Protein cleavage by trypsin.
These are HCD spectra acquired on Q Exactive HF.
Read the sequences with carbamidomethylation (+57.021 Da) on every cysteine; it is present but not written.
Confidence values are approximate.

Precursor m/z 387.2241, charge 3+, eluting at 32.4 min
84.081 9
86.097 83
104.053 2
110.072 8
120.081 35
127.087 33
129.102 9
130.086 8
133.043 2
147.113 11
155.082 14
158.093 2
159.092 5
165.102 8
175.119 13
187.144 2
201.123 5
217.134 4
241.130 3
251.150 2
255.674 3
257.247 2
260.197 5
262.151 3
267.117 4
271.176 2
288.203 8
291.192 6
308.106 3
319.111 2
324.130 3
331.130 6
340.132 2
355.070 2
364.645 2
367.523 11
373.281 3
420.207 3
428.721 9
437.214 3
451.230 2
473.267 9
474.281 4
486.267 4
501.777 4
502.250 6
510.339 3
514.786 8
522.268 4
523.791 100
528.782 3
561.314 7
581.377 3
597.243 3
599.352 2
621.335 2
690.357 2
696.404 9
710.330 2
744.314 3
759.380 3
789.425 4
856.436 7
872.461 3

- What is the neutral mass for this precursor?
  Multiplying (m/z − 1.00728) by 3 gives a neutral mass of 1158.650 Da.

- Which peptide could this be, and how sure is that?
    ITRVESWLR (0.99)

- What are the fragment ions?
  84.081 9 unknown
86.097 83 imm. L/I
104.053 2 unknown
110.072 8 unknown
120.081 35 unknown
127.087 33 unknown
129.102 9 unknown
130.086 8 unknown
133.043 2 unknown
147.113 11 unknown
155.082 14 unknown
158.093 2 y1-NH3
159.092 5 imm. W
165.102 8 unknown
175.119 13 y1
187.144 2 a2
201.123 5 unknown
217.134 4 unknown
241.130 3 unknown
251.150 2 unknown
255.674 3 unknown
257.247 2 unknown
260.197 5 unknown
262.151 3 unknown
267.117 4 unknown
271.176 2 y2-NH3
288.203 8 y2
291.192 6 unknown
308.106 3 unknown
319.111 2 unknown
324.130 3 unknown
331.130 6 unknown
340.132 2 unknown
355.070 2 unknown
364.645 2 unknown
367.523 11 unknown
373.281 3 unknown
420.207 3 unknown
428.721 9 unknown
437.214 3 unknown
451.230 2 unknown
473.267 9 y7(2+)
474.281 4 y3
486.267 4 internal-TRVE
501.777 4 unknown
502.250 6 unknown
510.339 3 unknown
514.786 8 y8-H2O(2+)
522.268 4 unknown
523.791 100 y8(2+)
528.782 3 unknown
561.314 7 y4
581.377 3 unknown
597.243 3 unknown
599.352 2 b5
621.335 2 unknown
690.357 2 y5
696.404 9 unknown
710.330 2 unknown
744.314 3 unknown
759.380 3 unknown
789.425 4 y6
856.436 7 unknown
872.461 3 b7

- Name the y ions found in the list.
  y1, y2, y3, y4, y5, y6, y7 and y8.